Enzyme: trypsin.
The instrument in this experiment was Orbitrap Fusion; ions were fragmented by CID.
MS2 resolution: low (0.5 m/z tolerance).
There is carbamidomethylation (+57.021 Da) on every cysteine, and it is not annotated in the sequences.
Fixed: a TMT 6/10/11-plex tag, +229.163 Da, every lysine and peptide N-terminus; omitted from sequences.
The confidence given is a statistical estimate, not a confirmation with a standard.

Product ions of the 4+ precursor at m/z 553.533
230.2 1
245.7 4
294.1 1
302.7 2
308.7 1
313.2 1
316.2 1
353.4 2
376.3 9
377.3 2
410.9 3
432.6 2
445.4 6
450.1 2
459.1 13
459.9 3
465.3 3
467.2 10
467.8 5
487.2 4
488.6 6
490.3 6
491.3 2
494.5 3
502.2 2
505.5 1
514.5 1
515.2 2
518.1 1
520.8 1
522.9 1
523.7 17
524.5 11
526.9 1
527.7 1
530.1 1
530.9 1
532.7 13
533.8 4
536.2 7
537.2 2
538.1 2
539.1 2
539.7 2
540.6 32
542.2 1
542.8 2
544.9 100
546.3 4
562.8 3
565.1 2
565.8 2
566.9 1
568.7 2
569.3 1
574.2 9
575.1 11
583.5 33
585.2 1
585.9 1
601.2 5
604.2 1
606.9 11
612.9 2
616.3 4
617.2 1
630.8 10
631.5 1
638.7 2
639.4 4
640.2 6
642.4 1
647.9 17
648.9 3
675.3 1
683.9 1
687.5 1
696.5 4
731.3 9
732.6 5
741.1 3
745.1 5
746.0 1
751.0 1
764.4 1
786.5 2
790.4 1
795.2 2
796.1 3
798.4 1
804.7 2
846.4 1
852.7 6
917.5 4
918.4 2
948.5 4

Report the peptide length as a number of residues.
15 residues in total.

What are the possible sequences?
ASVEDWETMIDTNNK [0.99]

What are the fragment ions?
y(1) 376.3, y(2) 490.3, y(6)++ 467.2, y(7)++ 532.7, y(8)++ 583.5, y(9)++ 647.9, b(3) 487.2, b(4) 616.3, b(5) 731.3, b(6) 917.5, b(8)++ 574.2, b(10)++ 696.5, b(9)-H2O++ 630.8, b(7)++ or y(7)-H2O++ 523.7, y(1) iso1 377.3, y(2) iso1 491.3, b(4) iso1 617.2, b(6) iso1 918.4

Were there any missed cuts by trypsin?
Missed sites: 0.

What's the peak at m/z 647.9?
The m/z 647.9 peak is y(9)++, meaning the last 9 residues (ETMIDTNNK), charge 2+.

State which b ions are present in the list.
b3, b4, b5, b6, b8 and b10.

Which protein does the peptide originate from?
NADP-dependent 3-hydroxy acid dehydrogenase YdfG (ydfG, P39831), residues 94 to 108.